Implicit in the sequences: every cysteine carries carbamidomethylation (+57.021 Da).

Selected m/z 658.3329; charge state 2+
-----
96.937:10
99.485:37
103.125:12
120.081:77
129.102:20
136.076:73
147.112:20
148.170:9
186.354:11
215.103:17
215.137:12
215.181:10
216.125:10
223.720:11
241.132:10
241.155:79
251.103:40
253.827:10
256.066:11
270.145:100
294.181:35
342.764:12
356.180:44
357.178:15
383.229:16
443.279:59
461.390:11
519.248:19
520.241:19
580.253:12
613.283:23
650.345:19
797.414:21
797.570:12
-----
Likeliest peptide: [Formyl]-LVDYFLQDFK (0.90)
PTMs: formylation on the N-terminus
Source protein: Protein heat shock protein Hsp70 (HSP70A, B7FQ84)
Fragment annotation: {"b2": 241.155, "immonium F": 120.081, "immonium Y": 136.076, "b3": 356.180, "y2": 294.181, "y6": 797.414, "y1": 147.112, "y1-H2O": 129.102, "b4": 519.248, "y4-NH3": 520.241, "y5": 650.345, "internal VD": 215.103, "internal LQD": 357.178}

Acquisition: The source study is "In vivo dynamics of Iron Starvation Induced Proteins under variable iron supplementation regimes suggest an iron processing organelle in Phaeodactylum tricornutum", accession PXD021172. In terms of species, the sample is from Phaeodactylum tricornutum. Sample conditions: material: cells. Digestion was done with trypsin. Tandem mass spectra were obtained on Q Exactive Plus.